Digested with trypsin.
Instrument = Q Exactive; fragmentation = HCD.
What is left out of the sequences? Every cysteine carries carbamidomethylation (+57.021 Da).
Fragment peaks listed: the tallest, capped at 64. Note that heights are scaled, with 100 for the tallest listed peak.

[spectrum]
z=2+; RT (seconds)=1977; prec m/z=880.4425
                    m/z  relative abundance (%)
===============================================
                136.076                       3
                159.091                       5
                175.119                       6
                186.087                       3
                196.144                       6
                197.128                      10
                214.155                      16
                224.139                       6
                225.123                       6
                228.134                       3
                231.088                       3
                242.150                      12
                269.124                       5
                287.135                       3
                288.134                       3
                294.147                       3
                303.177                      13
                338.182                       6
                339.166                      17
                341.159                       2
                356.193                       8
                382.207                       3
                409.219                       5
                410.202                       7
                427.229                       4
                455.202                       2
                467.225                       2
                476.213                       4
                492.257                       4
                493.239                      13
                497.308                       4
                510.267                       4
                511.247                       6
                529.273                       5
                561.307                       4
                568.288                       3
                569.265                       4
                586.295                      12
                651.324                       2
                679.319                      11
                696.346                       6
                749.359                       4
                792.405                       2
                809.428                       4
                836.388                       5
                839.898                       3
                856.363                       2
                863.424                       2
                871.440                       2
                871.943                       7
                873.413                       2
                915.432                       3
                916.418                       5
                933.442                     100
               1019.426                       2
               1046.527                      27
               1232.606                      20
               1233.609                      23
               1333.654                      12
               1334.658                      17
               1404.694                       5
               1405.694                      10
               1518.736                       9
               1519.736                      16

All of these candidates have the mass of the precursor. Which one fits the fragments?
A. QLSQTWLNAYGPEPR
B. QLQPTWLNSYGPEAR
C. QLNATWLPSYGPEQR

C; QLNATWLPSYGPEQR. Matched fragment ions of the b and y series: 3 for A, 4 for B and 16 for C.

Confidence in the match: very high
Ion assignments:
y8: 933.442
y9: 1046.527
y10 M+1: 1233.609
y10: 1232.606
y11 M+1: 1334.658
b3-NH3: 339.166
a2: 214.155
y13 M+1: 1519.736
y2: 303.177
y11: 1333.654
b2: 242.150
y5: 586.295
y13: 1518.736
b3: 356.193
b4-NH3: 410.202
b2-NH3: 225.123
b3-H2O: 338.182
b5-NH3: 511.247
b2-H2O: 224.139
y1: 175.119
b6-H2O: 696.346
b4-H2O: 409.219
internal-NAT-H2O: 269.124
y7: 836.388
imm. W: 159.091
y12: 1404.694
y8-NH3: 916.418
y4: 529.273
b5-H2O: 510.267
y6: 749.359
b7-H2O: 809.428
b4: 427.229
y5-NH3: 569.265
internal-TW: 288.134
imm. Y: 136.076
y8-H2O: 915.432
y5-H2O: 568.288
internal-LN: 228.134
internal-NAT: 287.135
internal-NA: 186.087
precursor-H2O++: 871.440
y8++: 467.225